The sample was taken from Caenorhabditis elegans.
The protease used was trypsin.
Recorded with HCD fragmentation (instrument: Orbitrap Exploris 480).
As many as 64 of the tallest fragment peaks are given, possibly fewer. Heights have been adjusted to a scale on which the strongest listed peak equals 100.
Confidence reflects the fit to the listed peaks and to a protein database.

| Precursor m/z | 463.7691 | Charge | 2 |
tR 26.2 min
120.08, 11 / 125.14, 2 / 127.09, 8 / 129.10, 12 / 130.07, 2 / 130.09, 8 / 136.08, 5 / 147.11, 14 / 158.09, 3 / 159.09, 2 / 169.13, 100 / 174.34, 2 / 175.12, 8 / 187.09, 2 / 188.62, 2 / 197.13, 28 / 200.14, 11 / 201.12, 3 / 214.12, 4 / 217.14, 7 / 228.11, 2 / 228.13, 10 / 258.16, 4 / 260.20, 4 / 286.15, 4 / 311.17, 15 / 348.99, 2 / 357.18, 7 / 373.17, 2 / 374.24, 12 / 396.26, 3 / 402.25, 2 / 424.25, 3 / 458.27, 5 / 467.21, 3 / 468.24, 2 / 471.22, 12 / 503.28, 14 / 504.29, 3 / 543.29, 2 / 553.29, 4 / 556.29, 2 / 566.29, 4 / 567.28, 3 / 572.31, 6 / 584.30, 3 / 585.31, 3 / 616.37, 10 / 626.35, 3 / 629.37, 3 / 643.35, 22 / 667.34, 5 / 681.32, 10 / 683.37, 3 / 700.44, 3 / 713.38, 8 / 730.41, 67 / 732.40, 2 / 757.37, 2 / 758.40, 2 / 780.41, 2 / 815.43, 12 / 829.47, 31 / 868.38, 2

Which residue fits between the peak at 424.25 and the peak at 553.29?
The separation is 129.04, consistent with glutamate (E) at residue mass 129.04.

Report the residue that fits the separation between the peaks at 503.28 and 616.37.
For a gap of 113.09, the match is leucine or isoleucine (L/I), with residue mass 113.08.

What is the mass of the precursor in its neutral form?
M = (m/z − 1.00728) × 2 = 925.524 Da.

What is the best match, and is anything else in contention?
1. PVNIENIK - confident, 99%

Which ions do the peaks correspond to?
129.10 y1-H2O, 130.09 y1-NH3, 147.11 y1, 169.13 a2, 197.13 b2, 200.14 NI-CO internal, 214.12 VN internal, 228.13 NI internal, 260.20 y2, 311.17 b3, 357.18 NIE internal, 374.24 y3, 396.26 a4, 424.25 b4, 471.22 NIEN internal, 503.28 y4, 553.29 b5, 616.37 y5, 667.34 b6, 713.38 y6-NH3, 730.41 y6, 829.47 y7

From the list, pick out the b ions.
b2, b3, b4, b5 and b6.